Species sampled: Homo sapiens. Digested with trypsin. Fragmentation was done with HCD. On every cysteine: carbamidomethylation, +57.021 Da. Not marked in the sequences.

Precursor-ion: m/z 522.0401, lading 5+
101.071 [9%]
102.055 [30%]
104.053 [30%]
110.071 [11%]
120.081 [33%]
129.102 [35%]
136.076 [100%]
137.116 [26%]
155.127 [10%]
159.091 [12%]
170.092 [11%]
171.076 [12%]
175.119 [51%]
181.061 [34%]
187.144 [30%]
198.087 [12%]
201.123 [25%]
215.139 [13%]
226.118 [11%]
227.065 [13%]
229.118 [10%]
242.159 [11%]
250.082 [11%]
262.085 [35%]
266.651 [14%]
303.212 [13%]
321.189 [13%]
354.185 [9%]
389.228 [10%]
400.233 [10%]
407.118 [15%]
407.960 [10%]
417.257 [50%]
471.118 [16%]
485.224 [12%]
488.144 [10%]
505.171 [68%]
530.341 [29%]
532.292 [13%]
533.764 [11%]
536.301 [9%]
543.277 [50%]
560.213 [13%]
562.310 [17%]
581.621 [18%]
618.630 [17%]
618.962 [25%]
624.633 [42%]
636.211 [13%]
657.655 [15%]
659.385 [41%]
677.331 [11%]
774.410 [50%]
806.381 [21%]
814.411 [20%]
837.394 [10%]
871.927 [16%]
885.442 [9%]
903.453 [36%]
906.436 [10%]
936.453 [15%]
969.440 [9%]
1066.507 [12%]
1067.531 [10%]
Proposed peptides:
#1 NM(ox)QDMVEDYRNKYEDEINKR	0.98
Modified residues: oxidation on M2; Precursor mass error: +4.0 ppm; Neutral mass: 2605.164 Da
Annotation:
101.07 → imm. Q
102.06 → imm. E
104.05 → imm. M
136.08 → imm. Y
175.12 → y1
198.09 → b2-CH4SO
201.12 → internal-VE-CO
229.12 → internal-VE
262.09 → b2
303.21 → y2
321.19 → y5-H2O^2
400.23 → y3-NH3
417.26 → y3
488.14 → b4-NH3
505.17 → b4
530.34 → y4
533.76 → y8^2
543.28 → y12^3
562.31 → internal-YRNK
581.62 → y13^3
624.63 → y14^3
636.21 → b5
657.66 → y15^3
659.39 → y5
774.41 → y6
814.41 → y12^2
871.93 → y13^2
885.44 → y7-H2O
903.45 → y7
936.45 → y14^2
1066.51 → y8